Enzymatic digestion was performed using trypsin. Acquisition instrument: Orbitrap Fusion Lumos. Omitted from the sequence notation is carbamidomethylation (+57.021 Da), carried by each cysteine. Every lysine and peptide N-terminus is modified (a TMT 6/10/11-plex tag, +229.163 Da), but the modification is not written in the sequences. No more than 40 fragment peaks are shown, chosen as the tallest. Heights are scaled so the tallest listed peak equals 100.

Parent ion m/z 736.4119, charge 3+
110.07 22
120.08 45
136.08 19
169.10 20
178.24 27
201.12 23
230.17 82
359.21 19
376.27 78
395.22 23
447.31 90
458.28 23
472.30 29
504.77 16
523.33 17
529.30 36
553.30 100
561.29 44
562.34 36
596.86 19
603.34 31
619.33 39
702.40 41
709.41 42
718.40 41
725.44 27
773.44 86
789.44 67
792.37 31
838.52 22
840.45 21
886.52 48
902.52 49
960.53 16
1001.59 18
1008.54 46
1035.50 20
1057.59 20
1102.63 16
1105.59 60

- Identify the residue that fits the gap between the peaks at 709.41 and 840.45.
  The spacing comes out at 131.04. That corresponds to methionine (M), residue mass 131.04.

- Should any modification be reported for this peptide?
  Yes, the following: oxidation on M3.

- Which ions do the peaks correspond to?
  376.27 y(1) +K, 447.31 y(2) +A, 562.34 y(3) +D, 709.41 y(4) +F, 840.45 y(5) +M, 1008.54 y(7) +PA, 504.77 y(7) 2+, 1105.59 y(8) +P, 553.30 y(8) 2+, 359.21 b(1) +E, 472.30 b(2) +L, 619.33 b(3) +M[Oxidation], 718.40 b(4) +V, 789.44 b(5) +A, 902.52 b(6) +L, 1001.59 b(7) +V, 1102.63 b(8) +T, 725.44 b(5)-CH4SO, 838.52 b(6)-CH4SO, 169.10 int. PA, 201.12 int. VT, 120.08 imm F, 230.17 cleaved tag

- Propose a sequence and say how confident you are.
    ELM[Oxidation]VALVTPPAMFDAK - confident

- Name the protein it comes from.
  Annexin (ANXA3, A0ABI7Z9A7), residues 228 to 243.

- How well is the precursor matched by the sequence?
  The theoretical m/z is 736.4122, which gives an error of -0.4 ppm.

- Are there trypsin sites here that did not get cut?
  Zero.